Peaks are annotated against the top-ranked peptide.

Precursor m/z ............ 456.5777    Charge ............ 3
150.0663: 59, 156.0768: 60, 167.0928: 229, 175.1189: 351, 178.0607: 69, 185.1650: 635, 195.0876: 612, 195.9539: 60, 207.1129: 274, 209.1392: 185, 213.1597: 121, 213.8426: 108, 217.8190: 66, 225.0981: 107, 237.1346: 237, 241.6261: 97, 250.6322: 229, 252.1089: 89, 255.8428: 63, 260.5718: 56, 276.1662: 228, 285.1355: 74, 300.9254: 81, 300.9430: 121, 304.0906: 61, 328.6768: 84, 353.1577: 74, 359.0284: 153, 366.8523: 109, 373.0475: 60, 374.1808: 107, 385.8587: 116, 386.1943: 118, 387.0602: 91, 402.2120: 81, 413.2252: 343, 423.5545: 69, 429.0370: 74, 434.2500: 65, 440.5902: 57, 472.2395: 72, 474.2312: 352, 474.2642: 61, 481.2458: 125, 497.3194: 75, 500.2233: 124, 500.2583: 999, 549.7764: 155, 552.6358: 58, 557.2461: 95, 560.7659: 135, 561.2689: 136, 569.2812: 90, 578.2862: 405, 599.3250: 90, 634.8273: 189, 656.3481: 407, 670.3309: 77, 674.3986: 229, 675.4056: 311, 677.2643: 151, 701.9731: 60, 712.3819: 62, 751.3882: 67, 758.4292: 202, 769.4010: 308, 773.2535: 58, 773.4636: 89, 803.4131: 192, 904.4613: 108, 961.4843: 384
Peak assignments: y1 +R (175.1189), y2 +T (276.1662), y3 +H (413.2252), y4 +S (500.2583), y4^2+ (250.6322), y5 +V (599.3250), y6 +G (656.3481), y6^2+ (328.6768), y7 +F (803.4131), y7^2+ (402.2120), y8 +T (904.4613), y9 +G (961.4843), y9^2+ (481.2458), y10^2+ +H (549.7764), y10^3+ (366.8523), y11^2+ +G (578.2862), y11^3+ (385.8587), y12^2+ +L (634.8273), y12^3+ (423.5545), b2 +VL (213.1597), b7 (712.3819), b8 +G (769.4010), y4-18^2+ (241.6261), y9-18^2+ (472.2395), y11-18^2+ (569.2812), b8-18 (751.3882), a2 (185.1650), internal GH-28 (167.0928), internal GH (195.0876), internal SH (225.0981), internal GHG (252.1089), internal GHGT (353.1577), y11^3+ iso1 (386.1943)
Ranking:
- VLGHGTFGVSHTR - 99%
PTMs: none; Monoisotopic mass: 1366.7106 Da; Matched intensity: 63%; Order not fixed by the main ion series: none

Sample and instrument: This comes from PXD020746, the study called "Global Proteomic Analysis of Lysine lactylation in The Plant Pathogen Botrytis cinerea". Conditions of this sample: organism: Botrytis cinerea; strain: B05.10; material: mycelium; genotype: wild type; medium: YEPD; extract: anti-lactyllysine enriched tryptic peptides. The proteins were cleaved with trypsin. Spectra from Q Exactive HF, fragmentation method HCD.